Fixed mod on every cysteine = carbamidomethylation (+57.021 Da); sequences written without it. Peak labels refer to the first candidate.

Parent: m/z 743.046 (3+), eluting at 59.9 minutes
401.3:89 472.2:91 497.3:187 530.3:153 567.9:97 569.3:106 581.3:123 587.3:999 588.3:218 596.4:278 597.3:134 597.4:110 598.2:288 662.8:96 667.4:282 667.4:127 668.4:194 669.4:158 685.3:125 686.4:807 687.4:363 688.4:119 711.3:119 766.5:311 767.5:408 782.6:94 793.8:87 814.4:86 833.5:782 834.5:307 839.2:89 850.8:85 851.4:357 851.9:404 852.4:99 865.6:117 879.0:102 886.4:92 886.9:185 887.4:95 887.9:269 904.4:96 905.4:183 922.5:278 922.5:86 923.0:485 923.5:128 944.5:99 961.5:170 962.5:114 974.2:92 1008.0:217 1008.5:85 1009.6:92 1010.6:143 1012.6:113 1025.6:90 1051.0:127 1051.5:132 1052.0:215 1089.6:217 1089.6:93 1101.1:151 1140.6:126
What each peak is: -
Best match: not identified
Precursor neutral mass: 2226.116 Da

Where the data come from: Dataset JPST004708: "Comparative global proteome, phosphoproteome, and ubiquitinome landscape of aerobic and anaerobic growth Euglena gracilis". This one is from Euglena gracilis. Sample conditions: strain: NIES-48; material: cells; treatment: anaerobic (sealed, dark, no shaking, 2 days); medium: nitrogen-free modified Cramer-Myers medium pH 3.5; extract: K-epsilon-GG ubiquitin remnant peptide enrichment; method: timsTOF HT, 60 min gradient, DDA. Protease: trypsin. MS2 resolution: low (0.5 m/z tolerance).